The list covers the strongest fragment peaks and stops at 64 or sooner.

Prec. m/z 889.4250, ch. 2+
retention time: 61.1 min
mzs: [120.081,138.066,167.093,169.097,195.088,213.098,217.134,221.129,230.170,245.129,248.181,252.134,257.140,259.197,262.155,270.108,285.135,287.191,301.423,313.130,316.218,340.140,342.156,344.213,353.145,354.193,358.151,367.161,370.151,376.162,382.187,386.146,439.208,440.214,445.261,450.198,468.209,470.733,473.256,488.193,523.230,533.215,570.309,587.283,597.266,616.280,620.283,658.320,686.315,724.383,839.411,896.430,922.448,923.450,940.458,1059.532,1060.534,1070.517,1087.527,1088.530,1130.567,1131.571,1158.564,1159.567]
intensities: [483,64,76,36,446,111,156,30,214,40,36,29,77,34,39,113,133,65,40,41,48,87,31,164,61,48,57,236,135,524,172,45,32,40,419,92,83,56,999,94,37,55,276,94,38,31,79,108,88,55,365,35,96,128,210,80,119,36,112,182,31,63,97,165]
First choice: (tmt)-GGEPPGDTFAPFHGY, probability 99%
Modified residues: a TMT 6/10/11-plex tag on the N-terminus
Molecular formula: C80[13C]4H113N18[15N]O24
Theoretical neutral mass: 1776.8310 Da
Explained intensity: 74%
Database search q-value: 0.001
Source protein: Ras/Rap GTPase-activating protein SynGAP (Syngap1, F6SEU4)
Organism: Mus musculus
Peptide ends: one end was not made by the enzyme
Residues whose order the peaks leave open: P5-G6, H13-Y15
Annotated peaks: 376.162 = y3; 523.230 = y4; 620.283 = y5; 287.191 = b1; 344.213 = b2; 473.256 = b3; 570.309 = b4; 724.383 = b6; 839.411 = b7; 940.458 = b8; 1087.527 = b9; 1158.564 = b10; 358.151 = y3-H2O; 922.448 = b8-H2O; 259.197 = a1; 316.218 = a2; 445.261 = a3; 1059.532 = a9; 1130.567 = a10; 167.093 = int. HG-CO; 169.097 = int. AP; 195.088 = int. HG; 217.134 = int. PF-CO; 245.129 = int. PF; 252.134 = int. PPG; 257.140 = int. FH-CO; 270.108 = int. PGD; 285.135 = int. FH; 342.156 = int. FHG; 367.161 = int. PPGD; 382.187 = int. PFH; 439.208 = int. PFHG; 468.209 = int. PPGDT; 120.081 = immonium F; 230.170 = intact tag

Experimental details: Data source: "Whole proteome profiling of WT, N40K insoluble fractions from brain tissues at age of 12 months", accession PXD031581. Taxonomy: Mus musculus. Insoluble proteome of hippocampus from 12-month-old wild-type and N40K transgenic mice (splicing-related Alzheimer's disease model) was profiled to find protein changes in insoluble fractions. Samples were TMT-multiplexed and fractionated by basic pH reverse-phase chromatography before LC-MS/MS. Experimental condition: run type: fraction series; material: hippocampus; time: 12 months of age; extract: RIPA-insoluble fraction (8 M urea, 2% SDS); tmt mix: wild type and N40K transgenic; fraction: 34. The digesting enzyme was trypsin. Note that the data were acquired on Q Exactive HF with HCD fragmentation.